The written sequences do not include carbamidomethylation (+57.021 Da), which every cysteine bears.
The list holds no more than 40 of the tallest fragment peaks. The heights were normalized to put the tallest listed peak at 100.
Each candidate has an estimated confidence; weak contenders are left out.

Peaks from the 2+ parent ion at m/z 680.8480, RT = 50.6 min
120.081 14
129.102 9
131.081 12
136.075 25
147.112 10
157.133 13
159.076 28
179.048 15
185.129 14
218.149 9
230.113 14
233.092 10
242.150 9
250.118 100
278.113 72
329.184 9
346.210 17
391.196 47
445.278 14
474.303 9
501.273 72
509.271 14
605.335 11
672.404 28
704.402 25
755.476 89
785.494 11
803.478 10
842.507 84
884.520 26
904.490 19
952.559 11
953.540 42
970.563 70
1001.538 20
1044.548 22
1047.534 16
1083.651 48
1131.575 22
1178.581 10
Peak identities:
y4+	474.30
y7+	755.48
y8+	884.52
y9+	1044.55
y10+	1131.58
b2+	159.08
b3+	230.11
a2+	131.08
Interpretation: SAASCEPLASVLR
Est. probability: 0.99
Chemical formula: C56H97N17O20S
Precursor error: -0.1 ppm
Backbone bonds with an ion: 6 of 12
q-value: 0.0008
Protein match: Ribonuclease inhibitor (RNH1, P13489)
Measured neutral mass: 1359.681 Da
Specificity: one end was not made by the enzyme

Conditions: Origin (species): Homo sapiens. Experimental condition: material: colon biopsy tissue; clinical group: severe ulcerative colitis; treatment: none (no infliximab history). For digestion, trypsin was used. Instrument: Orbitrap Exploris 480; fragmentation: HCD.